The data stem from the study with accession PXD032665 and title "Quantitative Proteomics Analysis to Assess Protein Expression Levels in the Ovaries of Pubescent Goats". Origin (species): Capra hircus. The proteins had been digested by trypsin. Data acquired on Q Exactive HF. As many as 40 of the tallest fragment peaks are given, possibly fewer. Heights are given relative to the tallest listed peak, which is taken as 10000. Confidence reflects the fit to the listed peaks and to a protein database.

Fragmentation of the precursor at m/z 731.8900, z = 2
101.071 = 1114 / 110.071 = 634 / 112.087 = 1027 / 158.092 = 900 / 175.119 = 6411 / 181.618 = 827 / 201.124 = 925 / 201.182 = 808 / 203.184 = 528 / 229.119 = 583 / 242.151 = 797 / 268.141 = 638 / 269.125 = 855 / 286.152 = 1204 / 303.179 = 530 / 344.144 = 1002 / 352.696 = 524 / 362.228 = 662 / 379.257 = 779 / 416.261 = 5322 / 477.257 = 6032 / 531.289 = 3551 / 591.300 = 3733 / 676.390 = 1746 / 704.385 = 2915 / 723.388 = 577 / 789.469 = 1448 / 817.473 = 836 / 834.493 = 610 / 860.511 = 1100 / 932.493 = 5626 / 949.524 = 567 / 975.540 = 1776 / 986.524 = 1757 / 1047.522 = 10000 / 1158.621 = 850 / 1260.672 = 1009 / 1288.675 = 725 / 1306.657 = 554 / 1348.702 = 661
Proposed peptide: [iTRAQ8plex]-D[Carbamidomethyl]NLLDDLQR
Match confidence: 90%
Competing matches: none
Modifications: an iTRAQ 8-plex tag on the N-terminus and carbamidomethylation on D1
Elemental formula: C54[13C]7H103N18[15N]O22
Mass error: -5.2 ppm
Backbone bonds with an ion: 8 of 8
Order not fixed by the main ion series: none
Ions assigned: 175.119 = y1 +R | 303.179 = y2 +Q | 416.261 = y3 +L | 531.289 = y4 +D | 986.524 = y8 | 477.257 = b1 +[iTRAQ8plex]-D[Carbamidomethyl] | 591.300 = b2 +N | 704.385 = b3 +L | 817.473 = b4 +L | 932.493 = b5 +D | 1047.522 = b6 +D | 1288.675 = b8 +LQ | 158.092 = y1-NH3 | 286.152 = y2-NH3 | 676.390 = a3 | 1260.672 = a8 | 723.388 = precursor-NH3++ | 201.124 = int. LD-CO | 229.119 = int. LD | 242.151 = int. LQ | 344.144 = int. LDD | 101.071 = immonium Q | 112.087 = immonium R-NH3